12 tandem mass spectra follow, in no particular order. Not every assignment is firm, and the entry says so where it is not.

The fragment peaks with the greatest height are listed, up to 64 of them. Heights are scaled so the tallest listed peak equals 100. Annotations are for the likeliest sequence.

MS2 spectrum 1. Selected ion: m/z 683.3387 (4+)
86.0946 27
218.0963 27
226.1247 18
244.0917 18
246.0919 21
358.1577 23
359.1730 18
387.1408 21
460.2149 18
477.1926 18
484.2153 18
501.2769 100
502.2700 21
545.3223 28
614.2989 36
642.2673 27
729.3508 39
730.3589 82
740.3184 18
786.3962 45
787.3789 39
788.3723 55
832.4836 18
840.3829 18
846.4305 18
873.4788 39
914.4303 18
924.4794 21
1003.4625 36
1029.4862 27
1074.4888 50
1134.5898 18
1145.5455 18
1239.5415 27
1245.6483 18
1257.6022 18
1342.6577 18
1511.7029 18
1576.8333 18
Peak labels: 502.2700 is y4; 730.3589 is y6; 1003.4625 is y9; 1074.4888 is y10; 1145.5455 is y11; 246.0919 is b2; 359.1730 is b3; 460.2149 is b4; 787.3789 is b8; 614.2989 is y12-NH3(2+); 218.0963 is a2; 244.0917 is int. DGA; 86.0946 is imm L/I
Proposed sequence: NMITGAAQMDGAILVVAATDGPMPQ[Deamidated]TR
Certainty: 0.75
Alternatives: anything else [0.25]
Neutral mass: 2729.326 Da

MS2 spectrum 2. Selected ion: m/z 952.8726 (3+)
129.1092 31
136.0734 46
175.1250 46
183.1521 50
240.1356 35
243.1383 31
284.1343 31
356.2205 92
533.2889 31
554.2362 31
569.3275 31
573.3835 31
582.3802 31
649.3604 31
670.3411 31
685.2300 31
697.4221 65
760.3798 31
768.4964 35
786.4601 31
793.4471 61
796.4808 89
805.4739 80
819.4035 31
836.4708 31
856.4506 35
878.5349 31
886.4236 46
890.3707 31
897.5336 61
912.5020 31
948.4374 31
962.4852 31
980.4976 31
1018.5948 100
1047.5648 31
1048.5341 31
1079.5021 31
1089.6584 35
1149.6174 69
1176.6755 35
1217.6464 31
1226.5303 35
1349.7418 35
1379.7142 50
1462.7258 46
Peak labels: 805.4739 is y7; 1018.5948 is y10; 1149.6174 is y11; 1379.7142 is y13; 243.1383 is b2; 356.2205 is b3; 582.3802 is b5; 697.4221 is b6; 796.4808 is b7; 897.5336 is b8; 1089.6584 is b10-H2O; 1176.6755 is b11-H2O
Proposed sequence: [Dimethyl]-DVLLLDVTPLSLGIETMGGVMTTLIAK[Dimethyl]
Certainty: 0.40
Alternatives: anything else [0.60]
Neutral mass: 2855.596 Da

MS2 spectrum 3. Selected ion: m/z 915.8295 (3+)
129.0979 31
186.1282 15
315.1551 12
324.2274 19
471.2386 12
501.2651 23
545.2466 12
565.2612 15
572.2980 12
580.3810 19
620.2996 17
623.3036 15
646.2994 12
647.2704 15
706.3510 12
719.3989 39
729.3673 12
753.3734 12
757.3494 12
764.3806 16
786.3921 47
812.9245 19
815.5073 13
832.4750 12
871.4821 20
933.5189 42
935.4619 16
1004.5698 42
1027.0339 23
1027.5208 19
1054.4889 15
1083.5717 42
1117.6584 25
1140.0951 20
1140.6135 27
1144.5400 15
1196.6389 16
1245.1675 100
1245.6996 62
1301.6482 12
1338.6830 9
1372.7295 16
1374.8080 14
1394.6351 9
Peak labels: 719.3989 is y6; 832.4750 is y7; 933.5189 is y8; 1004.5698 is y9; 1117.6584 is y10; 812.9245 is y15(2+); 1027.0339 is y19(2+); 1083.5717 is y20(2+); 1140.0951 is y21(2+); 1196.6389 is y22(2+); 1245.1675 is y23(2+); 580.3810 is b6; 871.4821 is b17(2+); 324.2274 is int. PLL
Proposed sequence: AGKPLLIIAEDVEGEALATLVVNTMR and a sodium ion in place of a proton (+21.982 Da), position not fixed by the fragments
Certainty: 0.40
Alternatives: anything else [0.60]
Neutral mass: 2744.467 Da

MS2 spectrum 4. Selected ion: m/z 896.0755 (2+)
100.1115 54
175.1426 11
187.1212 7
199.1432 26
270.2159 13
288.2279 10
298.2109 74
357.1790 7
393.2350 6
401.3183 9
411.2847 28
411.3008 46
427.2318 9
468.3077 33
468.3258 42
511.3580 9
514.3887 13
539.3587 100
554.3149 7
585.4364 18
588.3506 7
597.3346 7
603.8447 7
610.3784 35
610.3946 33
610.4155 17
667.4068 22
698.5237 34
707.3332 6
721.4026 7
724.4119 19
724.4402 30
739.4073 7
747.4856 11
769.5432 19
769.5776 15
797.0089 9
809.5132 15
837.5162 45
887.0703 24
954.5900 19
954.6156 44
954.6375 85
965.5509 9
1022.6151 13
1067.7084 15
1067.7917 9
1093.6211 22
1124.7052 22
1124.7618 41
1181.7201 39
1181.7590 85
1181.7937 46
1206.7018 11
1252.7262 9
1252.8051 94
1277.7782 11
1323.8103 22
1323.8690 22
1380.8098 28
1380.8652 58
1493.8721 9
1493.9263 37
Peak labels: 175.1426 is y1; 288.2279 is y2; 401.3183 is y3; 514.3887 is y4; 585.4364 is y5; 698.5237 is y6; 769.5432 is y7; 954.6375 is y9; 1067.7084 is y10; 1124.7618 is y11; 1181.7590 is y12; 1252.8051 is y13; 1323.8103 is y14; 1380.8652 is y15; 1493.9263 is y16; 747.4856 is y16(2+); 797.0089 is y17(2+); 199.1432 is b2; 298.2109 is b3; 411.3008 is b4; 468.3258 is b5; 539.3587 is b6; 610.3946 is b7; 667.4068 is b8; 724.4402 is b9; 837.5162 is b10; 1022.6151 is b12; 1093.6211 is b13; 1206.7018 is b14; 1277.7782 is b15; 100.1115 is a1; 270.2159 is a3; 511.3580 is a6; 887.0703 is prec-H2O(2+)
Proposed sequence: [Dimethyl]-VAVLGAAGGIGQALALLLK[Dimethyl]
Certainty: 0.90
Alternatives: none found
Modified residues: dimethylation on the N-terminus and dimethylation on K19 | Precursor error: -1.6 ppm | Explained intensity: 70% | Organism: Escherichia coli | Neutral mass: 1790.136 Da

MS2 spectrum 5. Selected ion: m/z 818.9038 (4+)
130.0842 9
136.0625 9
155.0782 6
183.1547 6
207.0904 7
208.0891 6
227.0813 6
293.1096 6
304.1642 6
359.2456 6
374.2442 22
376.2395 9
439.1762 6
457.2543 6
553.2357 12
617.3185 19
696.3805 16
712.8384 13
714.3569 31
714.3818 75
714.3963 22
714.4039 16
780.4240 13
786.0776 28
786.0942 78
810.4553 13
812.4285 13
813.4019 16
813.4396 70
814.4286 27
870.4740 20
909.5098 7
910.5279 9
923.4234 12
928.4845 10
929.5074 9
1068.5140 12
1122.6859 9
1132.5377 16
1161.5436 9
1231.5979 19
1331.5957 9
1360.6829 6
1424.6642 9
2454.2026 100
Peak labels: 359.2456 is y3; 617.3185 is y5; 714.3818 is y6; 813.4396 is y7; 870.4740 is y8; 1132.5377 is y10; 1424.6642 is y12; 712.8384 is y12(2+); 696.3805 is y6-H2O; 553.2357 is int. LYEM[Oxidation]
Proposed sequence: GNVEY[Phospho]WVALIQPGKVLYEM[Oxidation]DGVPEELAR selected as M+1
Certainty: 0.80
Alternatives: GNVEYWVALIQPGKVLY[Phospho]EM[Oxidation]DGVPEELAR selected as M+1 [0.10]
The peaks do not settle the modification site.
Organism: Escherichia coli | Neutral mass: 3271.586 Da (M+1 peak)

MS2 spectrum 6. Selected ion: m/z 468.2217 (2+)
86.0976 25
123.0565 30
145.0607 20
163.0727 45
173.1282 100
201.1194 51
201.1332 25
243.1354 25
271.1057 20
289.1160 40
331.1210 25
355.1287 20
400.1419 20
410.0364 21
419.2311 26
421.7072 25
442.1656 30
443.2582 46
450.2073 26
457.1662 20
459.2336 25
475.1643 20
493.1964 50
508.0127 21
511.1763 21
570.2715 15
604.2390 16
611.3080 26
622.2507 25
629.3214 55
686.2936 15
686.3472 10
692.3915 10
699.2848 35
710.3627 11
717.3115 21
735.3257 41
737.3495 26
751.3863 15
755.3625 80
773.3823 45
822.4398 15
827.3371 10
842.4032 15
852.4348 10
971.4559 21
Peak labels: 163.0727 is y2; 493.1964 is y6; 622.2507 is y7; 735.3257 is y8; 443.2582 is b4; 629.3214 is b6; 686.3472 is b7; 773.3823 is b8; 145.0607 is y2-H2O; 289.1160 is y4-H2O; 604.2390 is y7-H2O; 717.3115 is y8-H2O; 611.3080 is b6-H2O; 755.3625 is b8-H2O; 842.4032 is b9-H2O; 173.1282 is a2; 243.1354 is int. LE; 86.0976 is imm L/I
Proposed sequence: SLLEGEGSSG
Certainty: 0.95
Alternatives: none found
Modified residues: none | Precursor error: +4.8 ppm | Explained intensity: 53% | Organism: Homo sapiens | Neutral mass: 934.429 Da

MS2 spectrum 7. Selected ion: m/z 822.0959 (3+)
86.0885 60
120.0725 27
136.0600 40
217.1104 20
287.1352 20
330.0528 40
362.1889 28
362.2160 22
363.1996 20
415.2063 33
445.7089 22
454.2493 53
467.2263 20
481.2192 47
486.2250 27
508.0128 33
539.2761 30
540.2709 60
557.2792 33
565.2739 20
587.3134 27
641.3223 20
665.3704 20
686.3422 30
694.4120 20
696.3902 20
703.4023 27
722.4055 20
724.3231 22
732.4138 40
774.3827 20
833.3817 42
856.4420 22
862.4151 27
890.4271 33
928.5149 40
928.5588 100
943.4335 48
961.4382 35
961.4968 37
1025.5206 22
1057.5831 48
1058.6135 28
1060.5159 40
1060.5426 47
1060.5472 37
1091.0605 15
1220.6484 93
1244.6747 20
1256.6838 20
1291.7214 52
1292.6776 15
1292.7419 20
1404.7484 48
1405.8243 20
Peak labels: no ion series assigned
Proposed sequence: no confident match
Neutral mass: 2463.266 Da

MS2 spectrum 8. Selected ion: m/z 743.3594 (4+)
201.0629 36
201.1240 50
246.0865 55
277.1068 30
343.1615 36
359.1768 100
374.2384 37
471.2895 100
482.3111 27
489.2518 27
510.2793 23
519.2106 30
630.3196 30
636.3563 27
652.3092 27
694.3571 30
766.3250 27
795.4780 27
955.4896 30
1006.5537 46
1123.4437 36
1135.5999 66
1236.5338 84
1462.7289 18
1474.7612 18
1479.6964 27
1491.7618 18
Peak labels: 374.2384 is y4; 471.2895 is y5; 1006.5537 is y9; 1135.5999 is y10; 1491.7618 is y13; 246.0865 is b2; 359.1768 is b3; 1479.6964 is b14; 201.1240 is y2-NH3; 795.4780 is y8-CH4SO; 1474.7612 is y13-NH3
Proposed sequence: MNIINGGEHADNNVDIQEFM[Oxidation]IQPVGAK
Certainty: 0.90
Alternatives: none found
Modified residues: oxidation on M20 | Precursor error: +2.5 ppm | Explained intensity: 51% | Organism: Escherichia coli | Neutral mass: 2969.408 Da

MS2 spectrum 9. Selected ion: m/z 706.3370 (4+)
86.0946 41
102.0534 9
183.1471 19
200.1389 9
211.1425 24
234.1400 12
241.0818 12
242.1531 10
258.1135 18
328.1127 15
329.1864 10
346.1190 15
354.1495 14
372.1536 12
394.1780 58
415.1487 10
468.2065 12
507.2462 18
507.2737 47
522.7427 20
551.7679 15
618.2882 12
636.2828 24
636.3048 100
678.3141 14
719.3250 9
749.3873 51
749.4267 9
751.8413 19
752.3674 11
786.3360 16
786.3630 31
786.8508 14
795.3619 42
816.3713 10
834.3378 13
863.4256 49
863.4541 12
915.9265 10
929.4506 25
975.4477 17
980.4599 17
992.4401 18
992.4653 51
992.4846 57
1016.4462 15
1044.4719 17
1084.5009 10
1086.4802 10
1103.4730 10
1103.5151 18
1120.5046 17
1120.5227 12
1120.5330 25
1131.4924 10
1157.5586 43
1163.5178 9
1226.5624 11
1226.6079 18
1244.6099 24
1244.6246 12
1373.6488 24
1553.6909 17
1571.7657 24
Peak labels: 394.1780 is y3; 636.3048 is y5; 749.3873 is y6; 863.4256 is y7; 992.4653 is y8; 1120.5330 is y9; 211.1425 is b2; 816.3713 is b7; 929.4506 is b8; 1044.4719 is b9; 522.7427 is b9(2+); 1157.5586 is b10; 1244.6099 is b11; 1373.6488 is b12; 751.8413 is b13(2+); 795.3619 is b14(2+); 915.9265 is b16(2+); 980.4599 is b17(2+); 618.2882 is y5-H2O; 975.4477 is y8-NH3; 1103.5151 is y9-NH3; 551.7679 is y9-H2O(2+); 752.3674 is b7-CH4SO; 1226.6079 is b11-H2O; 678.3141 is b12-H2O(2+); 786.3630 is b14-H2O(2+); 183.1471 is a2; 372.1536 is int. QEN; 86.0946 is imm L/I; 102.0534 is imm E
Proposed sequence: PLFSSHM[Oxidation]IDLSEESLQENIEIC[Carbamidomethyl]SK
Certainty: 0.98
Alternatives: none found
Modified residues: oxidation on M7 and carbamidomethylation on C22 | Precursor error: +1.4 ppm | Explained intensity: 61% | Organism: Escherichia coli | Neutral mass: 2821.319 Da

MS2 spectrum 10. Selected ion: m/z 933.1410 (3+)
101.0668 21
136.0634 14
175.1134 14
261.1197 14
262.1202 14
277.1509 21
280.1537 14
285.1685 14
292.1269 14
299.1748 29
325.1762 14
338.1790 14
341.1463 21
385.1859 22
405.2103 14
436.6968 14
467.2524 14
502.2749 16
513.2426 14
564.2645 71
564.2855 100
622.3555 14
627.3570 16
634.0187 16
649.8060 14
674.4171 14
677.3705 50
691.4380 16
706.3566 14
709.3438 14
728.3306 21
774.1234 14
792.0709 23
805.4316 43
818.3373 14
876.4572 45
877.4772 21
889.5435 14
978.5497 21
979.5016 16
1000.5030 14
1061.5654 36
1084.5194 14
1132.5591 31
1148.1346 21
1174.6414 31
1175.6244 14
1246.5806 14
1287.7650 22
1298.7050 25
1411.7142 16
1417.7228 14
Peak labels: 338.1790 is y2; 564.2855 is y4; 677.3705 is y5; 805.4316 is y6; 876.4572 is y7; 1061.5654 is y9; 1174.6414 is y10; 277.1509 is b2; 405.2103 is b3; 502.2749 is b4; 1132.5591 is b10; 728.3306 is b6-NH3; 1000.5030 is b9-H2O; 1411.7142 is b13-H3PO4; 299.1748 is int. LNA; 385.1859 is int. NAAQ
Proposed sequence: LYQPQDATTNPS[Phospho]LILNAAQIPEYR selected as M+1
Certainty: 0.60
Alternatives: LYQPQDATT[Phospho]NPSLILNAAQIPEYR selected as M+1 [0.15]; LYQPQDAT[Phospho]TNPSLILNAAQIPEYR selected as M+1 [0.10]
The peaks do not settle the modification site.
Organism: Escherichia coli | Neutral mass: 2796.401 Da (M+1 peak)

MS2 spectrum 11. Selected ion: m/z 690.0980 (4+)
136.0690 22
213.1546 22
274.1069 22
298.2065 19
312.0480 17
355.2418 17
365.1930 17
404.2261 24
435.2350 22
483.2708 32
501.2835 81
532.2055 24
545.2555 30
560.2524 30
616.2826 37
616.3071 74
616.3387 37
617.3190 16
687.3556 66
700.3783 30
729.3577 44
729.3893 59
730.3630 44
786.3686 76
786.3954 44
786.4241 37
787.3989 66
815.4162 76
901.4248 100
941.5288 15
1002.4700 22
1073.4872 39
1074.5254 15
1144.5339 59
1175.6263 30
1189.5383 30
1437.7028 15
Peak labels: 404.2261 is y3; 501.2835 is y4; 729.3577 is y6; 365.1930 is y6(2+); 786.3954 is y7; 901.4248 is y8; 1002.4700 is y9; 1073.4872 is y10; 1144.5339 is y11; 616.3071 is b6; 687.3556 is b7; 815.4162 is b8; 1189.5383 is b12; 483.2708 is y4-H2O; 274.1069 is int. TDG
Proposed sequence: [Dimethyl]-NMITGAAQMDGAILVVAATDGPMPQTR
Certainty: 0.40
Alternatives: anything else [0.60]
Neutral mass: 2756.363 Da

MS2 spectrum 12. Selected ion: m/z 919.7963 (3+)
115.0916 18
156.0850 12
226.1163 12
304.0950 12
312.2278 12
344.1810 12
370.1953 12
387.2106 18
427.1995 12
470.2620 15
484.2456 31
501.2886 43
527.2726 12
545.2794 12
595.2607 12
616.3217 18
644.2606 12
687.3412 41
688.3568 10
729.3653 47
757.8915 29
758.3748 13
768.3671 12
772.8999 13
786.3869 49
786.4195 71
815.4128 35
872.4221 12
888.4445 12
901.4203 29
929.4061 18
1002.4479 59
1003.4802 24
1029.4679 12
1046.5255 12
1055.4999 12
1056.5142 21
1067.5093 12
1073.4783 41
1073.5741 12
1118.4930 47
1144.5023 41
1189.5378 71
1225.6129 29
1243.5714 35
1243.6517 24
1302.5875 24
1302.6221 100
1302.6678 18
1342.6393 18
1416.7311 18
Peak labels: 729.3653 is y6; 786.3869 is y7; 901.4203 is y8; 1002.4479 is y9; 387.2106 is b3; 545.2794 is b5; 616.3217 is b6; 687.3412 is b7; 815.4128 is b8; 1118.4930 is b11; 1189.5378 is b12; 1302.6221 is b13; 484.2456 is y4-NH3; 768.3671 is y7-H2O; 1055.4999 is y10-H2O; 1225.6129 is y12-H2O; 527.2726 is b5-H2O; 929.4061 is b9-NH3; 304.0950 is int. MDG; 312.2278 is int. LVV
Proposed sequence: [Dimethyl]-NMITGAAQMDGAILVVAATDGPMPQTR
Certainty: 0.40
Alternatives: anything else [0.60]
Neutral mass: 2756.367 Da

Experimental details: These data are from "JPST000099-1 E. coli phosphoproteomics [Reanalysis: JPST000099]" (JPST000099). In terms of species, the sample is from Escherichia coli. The protease here was trypsin. Instrument for these spectra: TripleTOF 5600.